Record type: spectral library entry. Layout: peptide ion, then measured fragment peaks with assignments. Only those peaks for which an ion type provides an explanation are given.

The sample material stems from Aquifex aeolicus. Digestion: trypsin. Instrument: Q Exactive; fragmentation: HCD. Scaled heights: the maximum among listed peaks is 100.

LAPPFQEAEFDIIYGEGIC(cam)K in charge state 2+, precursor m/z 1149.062
1643.765  5 <y14>
1514.718  5 <y13>
1443.672  4 <y12>
1314.635  6 <y11>
1167.561  3 <y10>
1057.000  100 <y18^2+>
1052.542  6 <y9>
1048.493  5 <y18-NH3^2+>
1047.998  3 <y18-H2O^2+>
1008.467  3 <y17^2+>
939.459  7 <y8>
826.374  15 <y7>
670.317  4 <int. PPFQEA>
663.311  14 <y6>
606.290  3 <y5>
599.281  7 <int. PPFQE>
588.281  2 <y5-H2O>
477.248  11 <y4>
470.240  6 <int. PPFQ>
342.180  5 <int. PPF>
307.143  20 <y2>
289.133  2 <y2-H2O>
185.128  2 <b2>
Estimated confidence: firm

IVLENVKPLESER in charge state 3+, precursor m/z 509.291
1071.586  9 <y9>
957.531  8 <y8>
858.467  32 <y7>
730.373  100 <y6>
706.891  23 <y12^2+>
657.357  60 <y11^2+>
600.815  15 <y10^2+>
592.305  6 <y10-NH3^2+>
591.813  6 <y10-H2O^2+>
536.294  14 <y9^2+>
456.246  11 <int. VLEN>
429.737  7 <y7^2+>
391.195  7 <y3>
357.177  22 <y6-NH3^2+>
244.093  8 <int. EN>
243.133  13 <int. LE>
215.139  17 <int. LE-CO>
213.160  28 <b2>
185.165  57 <a2>
175.119  10 <y1>
Estimated confidence: firm

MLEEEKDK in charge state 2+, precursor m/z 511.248
890.449  25 <y7>
777.359  74 <y6>
648.325  14 <y5>
390.234  11 <y3>
258.144  8 <int. EK>
245.132  33 <b2>
217.137  100 <a2>
Estimated confidence: firm

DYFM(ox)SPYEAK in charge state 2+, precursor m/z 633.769
988.447  13 <y8>
841.378  26 <y7>
777.385  18 <y7-CH4SO>
694.337  57 <y6>
676.327  12 <y6-H2O>
607.312  28 <y5>
426.168  16 <b3>
279.099  43 <b2>
251.102  100 <a2>
218.150  22 <y2>
201.124  15 <y2-NH3>
Estimated confidence: firm

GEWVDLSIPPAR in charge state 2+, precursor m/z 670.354
967.559  21 <y9>
868.489  67 <y8>
640.380  46 <y6>
553.345  17 <y5>
440.261  100 <y4>
373.150  33 <b3>
187.071  14 <b2>
175.119  35 <y1>
159.092  83 <W immonium>
Estimated confidence: firm